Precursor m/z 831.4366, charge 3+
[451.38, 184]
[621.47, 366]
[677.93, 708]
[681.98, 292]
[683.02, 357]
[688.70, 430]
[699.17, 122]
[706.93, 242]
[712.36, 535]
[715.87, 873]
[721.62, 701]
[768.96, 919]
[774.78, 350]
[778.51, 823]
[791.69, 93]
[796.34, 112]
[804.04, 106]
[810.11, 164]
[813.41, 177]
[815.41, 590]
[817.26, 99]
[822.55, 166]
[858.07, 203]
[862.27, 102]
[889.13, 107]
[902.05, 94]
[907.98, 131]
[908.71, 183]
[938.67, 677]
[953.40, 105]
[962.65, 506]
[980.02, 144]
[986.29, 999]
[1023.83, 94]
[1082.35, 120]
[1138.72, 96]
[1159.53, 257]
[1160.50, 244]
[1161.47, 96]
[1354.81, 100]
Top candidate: [TMTpro]-AIQC[Carbamidomethyl]YTEAISLC[Carbamidomethyl]PTEK[TMTpro], leaning
Precursor neutral mass: 2491.288 Da
Explained peaks: y1+ = 451.38; b8++ = 621.47; b9++ = 677.93; b10-H2O++ = 712.36; b10++ = 721.62; b11-H2O++ = 768.96; y4+ = 778.51; b12++ = 858.07; y5+ or y13++ = 938.67; y7+ = 1138.72; b9+ = 1354.81

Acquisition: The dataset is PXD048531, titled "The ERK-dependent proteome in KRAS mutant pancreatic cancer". Source species: Homo sapiens. Urea lysis, reduction/alkylation, LysC/trypsin digestion, TMTpro 16-plex labelling, high-pH RP fractionation (24 proteome fractions; Fe-NTA then TiO2 phosphoenrichment), nanoLC C18 120 min on Orbitrap Fusion Lumos, SPS-MS3 for proteome, HCD MS2 for phosphoproteome. Conditions of this sample: material: cultured cells; health: pancreatic ductal adenocarcinoma (KRAS mutant); extract: total peptides (global proteome); multiplexed conditions: SCH772984 1 uM vs vehicle (DMSO), 1 h and 24 h; fraction: 8. Proteins were cut into peptides with trypsin. Setup: Orbitrap Fusion Lumos, CID. Fragments were measured at unit resolution, so match them within 0.5 m/z.